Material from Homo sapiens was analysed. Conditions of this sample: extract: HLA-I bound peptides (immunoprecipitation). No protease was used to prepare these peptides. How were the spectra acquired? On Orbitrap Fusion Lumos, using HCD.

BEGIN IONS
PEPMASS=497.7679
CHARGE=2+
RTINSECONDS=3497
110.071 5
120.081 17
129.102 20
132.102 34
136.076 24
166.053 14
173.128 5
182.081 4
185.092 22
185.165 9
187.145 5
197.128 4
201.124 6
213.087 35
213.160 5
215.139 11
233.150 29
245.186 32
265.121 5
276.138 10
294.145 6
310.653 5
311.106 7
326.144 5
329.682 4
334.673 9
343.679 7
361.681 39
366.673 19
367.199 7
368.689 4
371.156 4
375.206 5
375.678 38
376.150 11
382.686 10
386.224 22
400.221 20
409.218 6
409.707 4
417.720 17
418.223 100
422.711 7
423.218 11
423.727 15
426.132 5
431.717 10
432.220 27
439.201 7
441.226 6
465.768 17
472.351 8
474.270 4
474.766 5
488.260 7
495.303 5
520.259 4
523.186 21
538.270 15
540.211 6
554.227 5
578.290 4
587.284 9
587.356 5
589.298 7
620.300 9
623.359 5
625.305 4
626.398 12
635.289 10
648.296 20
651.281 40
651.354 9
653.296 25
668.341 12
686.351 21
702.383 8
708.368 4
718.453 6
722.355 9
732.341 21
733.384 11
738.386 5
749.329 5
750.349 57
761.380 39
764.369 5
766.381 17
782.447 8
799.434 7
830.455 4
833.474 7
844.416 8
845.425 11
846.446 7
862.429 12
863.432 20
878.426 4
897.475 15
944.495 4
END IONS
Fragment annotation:
132.102	y1
245.186	y2
472.351	y4
782.447	y6
897.475	y7
213.087	b2
376.150	b3
523.186	b4
651.281	b5
326.144	b5 2+
750.349	b6
375.678	b6 2+
863.432	b7
432.220	b7 2+
718.453	y6-CH4SO
833.474	y7-CH4SO
587.284	b5-CH4SO
686.351	b6-CH4SO
732.341	b6-H2O
366.673	b6-H2O 2+
799.434	b7-CH4SO
845.425	b7-H2O
423.218	b7-H2O 2+
185.092	a2
722.355	a6
465.768	precursor-CH4SO 2+
375.206	internal-M[+15.9949]KV
426.132	internal-DYM[+15.9949]
439.201	internal-YM[+15.9949]K
538.270	internal-YM[+15.9949]KV
554.227	internal-DYM[+15.9949]K
136.076	imm(Y)
First choice: PDYM[+15.9949]KVIL, firm, 99%
PTMs: oxidation on M4 | Chemical formula: C46H75N9O13S | Theoretical neutral mass: 993.5205 Da | Matched intensity: 43% | Cleavages seen: 7 of 7 | Observed mass: 993.521 Da | Residues whose order the peaks leave open: none